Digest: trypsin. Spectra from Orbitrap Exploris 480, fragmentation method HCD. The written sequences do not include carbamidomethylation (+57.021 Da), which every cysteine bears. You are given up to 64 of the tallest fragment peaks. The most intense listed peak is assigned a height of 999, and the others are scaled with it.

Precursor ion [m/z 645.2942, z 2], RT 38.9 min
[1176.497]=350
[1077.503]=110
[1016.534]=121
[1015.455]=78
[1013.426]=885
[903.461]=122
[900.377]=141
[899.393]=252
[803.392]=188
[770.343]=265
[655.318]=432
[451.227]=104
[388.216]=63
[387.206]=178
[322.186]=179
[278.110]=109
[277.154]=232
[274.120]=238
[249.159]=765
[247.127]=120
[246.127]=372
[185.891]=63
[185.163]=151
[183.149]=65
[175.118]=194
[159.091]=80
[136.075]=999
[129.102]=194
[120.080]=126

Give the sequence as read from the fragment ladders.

The precursor has m/z 645.2942 and charge 2+, which gives a neutral mass of 1288.574 Da.

Stepping through the y ions from the C-terminus, beginning from water plus a proton (19.018):
y1 175.118: +156.100 = R
y2 322.186: +147.068 = F
y3 451.227: +129.041 = E
y5 655.318: +204.091 = a gap that fits F + G (order open)
y6 770.343: +115.025 = D
y7 899.393: +129.050 = E
y8 1013.426: +114.033 = N
y9 1176.497: +163.071 = Y
What remains between the final y ion and the whole peptide (MH+)? 113.08 = L/I

Reading, N- to C-terminus: LYNED<gap 204.091>EFR (unresolved stretches are given as masses). L is written for L/I.

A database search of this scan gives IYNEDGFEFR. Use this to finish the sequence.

204.091 Da is GF, whose residues add up to 204.090.
The whole peptide comes to 1288.572 Da, against 1288.574 measured.

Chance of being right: 99%
Identified fragments: 120.080 [immonium F] | 136.075 [immonium Y] | 175.118 [y(1)] | 249.159 [a(2)] | 277.154 [b(2)] | 278.110 [internal-YN] | 322.186 [y(2)] | 451.227 [y(3)] | 655.318 [y(5)] | 770.343 [y(6)] | 899.393 [y(7)] | 1013.426 [y(8)] | 1176.497 [y(9)]